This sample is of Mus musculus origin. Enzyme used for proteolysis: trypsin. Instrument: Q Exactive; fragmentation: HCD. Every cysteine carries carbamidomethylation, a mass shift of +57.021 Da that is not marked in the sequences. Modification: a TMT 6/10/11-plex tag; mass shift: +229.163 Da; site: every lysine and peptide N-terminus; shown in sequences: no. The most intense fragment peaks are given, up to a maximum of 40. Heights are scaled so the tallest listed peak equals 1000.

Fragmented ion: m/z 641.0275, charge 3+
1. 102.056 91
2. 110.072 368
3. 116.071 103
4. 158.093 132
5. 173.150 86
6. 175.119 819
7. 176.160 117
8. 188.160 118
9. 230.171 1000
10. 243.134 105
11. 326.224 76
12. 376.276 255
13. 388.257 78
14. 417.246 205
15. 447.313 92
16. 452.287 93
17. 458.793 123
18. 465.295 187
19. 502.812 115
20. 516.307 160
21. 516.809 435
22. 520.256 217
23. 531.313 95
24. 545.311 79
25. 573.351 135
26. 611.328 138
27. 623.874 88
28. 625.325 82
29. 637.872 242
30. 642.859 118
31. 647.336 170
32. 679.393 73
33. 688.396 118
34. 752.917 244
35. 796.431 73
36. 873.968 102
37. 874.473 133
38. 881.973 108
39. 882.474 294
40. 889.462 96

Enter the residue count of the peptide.
12 residues long.

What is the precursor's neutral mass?
The neutral mass is 1920.061 Da, from (m/z − 1.00728) × 3.

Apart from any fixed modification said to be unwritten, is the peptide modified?
No.

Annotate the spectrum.
Imm-E	102.056
y1-17	158.093
y1	175.119
whole tag	230.171
b3(2+)	388.257
y3	417.246
b4(2+)	452.287
b5(2+)	516.809
b6(2+)	573.351
b7(2+)	637.872
y5	647.336
b8-18(2+)	679.393
b8(2+)	688.396
b9(2+)	752.917
y7	889.462

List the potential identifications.
TSKQELETELER
P(correct): 99%
Not ruled out: none close

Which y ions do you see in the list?
y1, y3, y5 and y7.